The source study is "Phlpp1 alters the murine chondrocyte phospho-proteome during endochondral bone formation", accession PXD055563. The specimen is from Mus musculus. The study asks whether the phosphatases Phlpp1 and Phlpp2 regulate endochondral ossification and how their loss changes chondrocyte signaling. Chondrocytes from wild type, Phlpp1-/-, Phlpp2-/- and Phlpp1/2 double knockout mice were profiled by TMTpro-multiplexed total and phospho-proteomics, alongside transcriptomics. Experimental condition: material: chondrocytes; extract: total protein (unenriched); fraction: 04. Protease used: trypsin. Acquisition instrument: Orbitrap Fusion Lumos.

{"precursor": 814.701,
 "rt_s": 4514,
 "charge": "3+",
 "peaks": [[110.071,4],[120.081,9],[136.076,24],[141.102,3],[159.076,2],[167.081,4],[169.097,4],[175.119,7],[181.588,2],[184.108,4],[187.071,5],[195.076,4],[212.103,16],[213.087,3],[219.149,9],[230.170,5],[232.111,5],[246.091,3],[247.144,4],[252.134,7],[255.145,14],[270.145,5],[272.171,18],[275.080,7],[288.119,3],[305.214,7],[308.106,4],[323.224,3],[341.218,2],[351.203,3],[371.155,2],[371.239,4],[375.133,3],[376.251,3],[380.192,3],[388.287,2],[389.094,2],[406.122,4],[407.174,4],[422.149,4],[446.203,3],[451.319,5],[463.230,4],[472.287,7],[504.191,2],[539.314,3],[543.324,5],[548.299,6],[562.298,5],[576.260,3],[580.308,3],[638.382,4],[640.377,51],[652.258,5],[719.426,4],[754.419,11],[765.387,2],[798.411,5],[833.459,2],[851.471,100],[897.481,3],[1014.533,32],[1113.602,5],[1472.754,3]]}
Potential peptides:
#1 VFC[Carbamidomethyl]NMETGETC[Carbamidomethyl]VYPNPATVPR - 0.99
Cleavages seen: 13 of 20 | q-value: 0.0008 | From protein: Collagen alpha-1(II) chain (Col2a1, P28481) | Protein positions: 1313-1333 | Neutral mass: 2441.081 Da
Annotation:
175.119,y1 +R
272.171,y2 +P
371.239,y3 +V
472.287,y4 +T
543.324,y5 +A
640.377,y6 +P
754.419,y7 +N
851.471,y8 +P
1014.533,y9 +Y
1113.602,y10 +V
247.144,b2 +VF
407.174,b3 +C[Carbamidomethyl]
652.258,b5 +NM
255.145,y2-NH3
833.459,y8-H2O
548.299,y10-H2O(2+)
504.191,b4-NH3
219.149,a2
141.102,int(PA-CO)
159.076,int(TG)
169.097,int(PA)
184.108,int(PN-CO)
187.071,int(GE)
212.103,int(PN)
246.091,int(NM)
252.134,int(PAT-H2O)
270.145,int(PAT)
275.080,int(C[Carbamidomethyl]N)
288.119,int(ETG)
308.106,int(FC[Carbamidomethyl])
375.133,int(NME)
380.192,int(PNPA)
406.122,int(C[Carbamidomethyl]NM)
422.149,int(FC[Carbamidomethyl]N)
580.308,int(PNPATV)
120.081,imm. F
136.076,imm. Y